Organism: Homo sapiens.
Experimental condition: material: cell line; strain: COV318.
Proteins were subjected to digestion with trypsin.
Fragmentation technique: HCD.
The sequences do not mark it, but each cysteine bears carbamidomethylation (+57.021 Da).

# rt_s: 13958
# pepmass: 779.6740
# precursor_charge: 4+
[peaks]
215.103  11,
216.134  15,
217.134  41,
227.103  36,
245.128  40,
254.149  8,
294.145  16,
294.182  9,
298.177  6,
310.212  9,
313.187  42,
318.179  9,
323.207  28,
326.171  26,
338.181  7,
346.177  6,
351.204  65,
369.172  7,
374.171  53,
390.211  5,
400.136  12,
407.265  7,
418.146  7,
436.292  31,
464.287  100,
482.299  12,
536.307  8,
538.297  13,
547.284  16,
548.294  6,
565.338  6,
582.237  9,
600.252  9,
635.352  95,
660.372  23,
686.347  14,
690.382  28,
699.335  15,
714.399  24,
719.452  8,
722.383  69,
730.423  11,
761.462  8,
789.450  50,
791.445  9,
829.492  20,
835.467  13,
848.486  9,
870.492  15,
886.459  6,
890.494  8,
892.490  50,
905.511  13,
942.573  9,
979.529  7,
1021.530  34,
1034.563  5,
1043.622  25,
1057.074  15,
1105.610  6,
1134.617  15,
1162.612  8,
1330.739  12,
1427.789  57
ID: (+42.01)-ATPGPVIPEVPFEPSKPPVIEGLSPTVYR
Match confidence: firm
Modified residues: acetylation on the N-terminus; Monoisotopic mass: 3114.6641 Da; Precursor error: +0.9 ppm; Explained intensity: 66%; Observed mass: 3114.667 Da; Order not fixed by the main ion series: A1-T2, P3-V10, P11-E13, P14-K16, P18-V19, T26-V27, Y28-R29
Fragment assignments: 338.181 -> y2; 538.297 -> y4; 635.352 -> y5; 318.179 -> y5^2; 722.383 -> y6; 835.467 -> y7; 892.490 -> y8; 1021.530 -> y9; 1134.617 -> y10; 1330.739 -> y12; 1427.789 -> y13; 714.399 -> y13^2; 870.492 -> y16^2; 1057.074 -> y19^2; 215.103 -> b2; 1162.612 -> y21-NH3^2; 294.145 -> b3-H2O; 547.284 -> b6-H2O; 660.372 -> b7-H2O; 886.459 -> b9-H2O; 254.149 -> internal GPV; 294.182 -> internal PPV; 298.177 -> internal LSP; 310.212 -> internal PVI; 313.187 -> internal PSK; 323.207 -> internal KPP; 326.171 -> internal PEV; 351.204 -> internal PGPV; 374.171 -> internal PFE; 407.265 -> internal PVIP; 464.287 -> internal PGPVI; 536.307 -> internal PVIPE; 686.347 -> internal PFEPSK; 699.335 -> internal PEVPFE